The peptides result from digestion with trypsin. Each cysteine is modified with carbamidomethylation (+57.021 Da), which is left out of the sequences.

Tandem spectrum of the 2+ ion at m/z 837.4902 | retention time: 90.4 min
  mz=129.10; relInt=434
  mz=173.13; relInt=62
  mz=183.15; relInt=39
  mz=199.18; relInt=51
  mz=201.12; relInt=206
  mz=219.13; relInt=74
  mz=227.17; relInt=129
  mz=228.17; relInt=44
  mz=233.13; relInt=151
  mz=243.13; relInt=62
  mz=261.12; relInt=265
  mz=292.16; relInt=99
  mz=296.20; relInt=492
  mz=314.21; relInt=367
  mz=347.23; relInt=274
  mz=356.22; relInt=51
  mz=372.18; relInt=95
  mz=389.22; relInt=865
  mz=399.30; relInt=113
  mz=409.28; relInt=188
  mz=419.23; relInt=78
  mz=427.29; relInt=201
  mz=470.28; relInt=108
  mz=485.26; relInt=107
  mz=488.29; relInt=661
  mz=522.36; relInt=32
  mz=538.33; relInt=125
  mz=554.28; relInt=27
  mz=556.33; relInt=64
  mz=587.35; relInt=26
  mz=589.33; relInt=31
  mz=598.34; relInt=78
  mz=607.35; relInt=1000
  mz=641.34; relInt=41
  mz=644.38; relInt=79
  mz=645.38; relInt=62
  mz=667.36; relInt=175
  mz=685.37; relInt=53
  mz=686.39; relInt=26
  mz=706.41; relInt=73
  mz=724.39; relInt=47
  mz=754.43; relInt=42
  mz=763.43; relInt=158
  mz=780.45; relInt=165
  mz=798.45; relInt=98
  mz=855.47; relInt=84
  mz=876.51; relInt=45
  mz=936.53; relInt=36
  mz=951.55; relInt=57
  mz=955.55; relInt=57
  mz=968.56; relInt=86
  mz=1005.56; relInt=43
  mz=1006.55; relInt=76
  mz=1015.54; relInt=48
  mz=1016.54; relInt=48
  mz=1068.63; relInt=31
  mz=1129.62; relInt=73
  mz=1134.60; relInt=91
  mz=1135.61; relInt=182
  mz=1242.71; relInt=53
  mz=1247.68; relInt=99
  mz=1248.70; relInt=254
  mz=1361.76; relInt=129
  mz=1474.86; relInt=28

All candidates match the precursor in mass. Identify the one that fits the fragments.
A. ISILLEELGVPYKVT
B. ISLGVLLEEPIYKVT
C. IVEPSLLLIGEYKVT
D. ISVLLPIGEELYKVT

Answer A: ISILLEELGVPYKVT.

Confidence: 99%
Identified fragments: y2 (219.13) | y3 (347.23) | y5 (607.35) | y6 (706.41) | y7 (763.43) | y8 (876.51) | y9 (1005.56) | y10 (1134.60) | y11 (1247.68) | b2 (201.12) | b3 (314.21) | b4 (427.29) | b7 (798.45) | b9 (968.56) | y5-H2O (589.33) | b3-H2O (296.20) | b4-H2O (409.28) | b5-H2O (522.36) | b7-H2O (780.45) | a2 (173.13) | a4 (399.30) | int(IL-CO) (199.18) | int(IL) (227.17) | int(KV) (228.17) | int(PY-CO) (233.13) | int(LE) (243.13) | int(PY) (261.12) | int(YK) (292.16) | int(LLE) (356.22) | int(LEE) (372.18) | int(PYK) (389.22) | int(LLEE) (485.26) | int(VPYK) (488.29)